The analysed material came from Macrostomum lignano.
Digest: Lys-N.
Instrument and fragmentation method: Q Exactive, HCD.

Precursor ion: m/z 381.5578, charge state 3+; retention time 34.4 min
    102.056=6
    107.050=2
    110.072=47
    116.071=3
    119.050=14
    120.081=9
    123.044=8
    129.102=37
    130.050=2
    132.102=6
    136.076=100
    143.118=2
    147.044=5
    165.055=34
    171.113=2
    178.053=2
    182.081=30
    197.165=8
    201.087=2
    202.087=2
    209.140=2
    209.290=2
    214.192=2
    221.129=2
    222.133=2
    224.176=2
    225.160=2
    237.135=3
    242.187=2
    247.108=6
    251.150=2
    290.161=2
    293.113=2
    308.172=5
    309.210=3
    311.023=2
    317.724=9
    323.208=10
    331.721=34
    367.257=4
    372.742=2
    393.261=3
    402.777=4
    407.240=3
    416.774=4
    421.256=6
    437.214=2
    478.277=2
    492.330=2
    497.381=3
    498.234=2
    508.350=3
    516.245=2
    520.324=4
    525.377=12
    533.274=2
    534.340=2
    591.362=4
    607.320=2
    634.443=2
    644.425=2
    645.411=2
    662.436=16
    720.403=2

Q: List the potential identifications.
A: KILGLHVAEY - 99%

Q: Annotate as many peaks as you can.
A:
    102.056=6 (Imm-E)
    107.050=2 (none)
    110.072=47 (Imm-H)
    116.071=3 (none)
    119.050=14 (none)
    120.081=9 (none)
    123.044=8 (none)
    129.102=37 (none)
    130.050=2 (none)
    132.102=6 (none)
    136.076=100 (Imm-Y)
    143.118=2 (internal LG-CO)
    147.044=5 (none)
    165.055=34 (none)
    171.113=2 (internal LG)
    178.053=2 (none)
    182.081=30 (y1)
    197.165=8 (none)
    201.087=2 (internal AE)
    202.087=2 (none)
    209.140=2 (internal HV-CO)
    209.290=2 (none)
    214.192=2 (a2)
    221.129=2 (none)
    222.133=2 (none)
    224.176=2 (b2-H2O)
    225.160=2 (b2-NH3)
    237.135=3 (internal HV)
    242.187=2 (b2)
    247.108=6 (none)
    251.150=2 (internal LH)
    290.161=2 (none)
    293.113=2 (y2-H2O)
    308.172=5 (internal GLH)
    309.210=3 (none)
    311.023=2 (none)
    317.724=9 (none)
    323.208=10 (b6-NH3^2)
    331.721=34 (b6^2)
    367.257=4 (none)
    372.742=2 (b7-NH3^2)
    393.261=3 (none)
    402.777=4 (none)
    407.240=3 (internal GLHV)
    416.774=4 (b8^2)
    421.256=6 (internal LGLH)
    437.214=2 (internal HVAE)
    478.277=2 (none)
    492.330=2 (none)
    497.381=3 (a5)
    498.234=2 (none)
    508.350=3 (b5-NH3)
    516.245=2 (none)
    520.324=4 (none)
    525.377=12 (b5)
    533.274=2 (none)
    534.340=2 (none)
    591.362=4 (none)
    607.320=2 (none)
    634.443=2 (a6)
    644.425=2 (b6-H2O)
    645.411=2 (b6-NH3)
    662.436=16 (b6)
    720.403=2 (none)

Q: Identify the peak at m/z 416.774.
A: For m/z 416.774, the assignment is b8^2: the first 8 residues (KILGLHVA), charge 2+.

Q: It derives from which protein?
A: Large ribosomal subunit protein uL18 (A0A1I8HZ64), residues 198 to 207 (other genes whose proteins hold it: 4).

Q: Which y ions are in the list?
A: y1.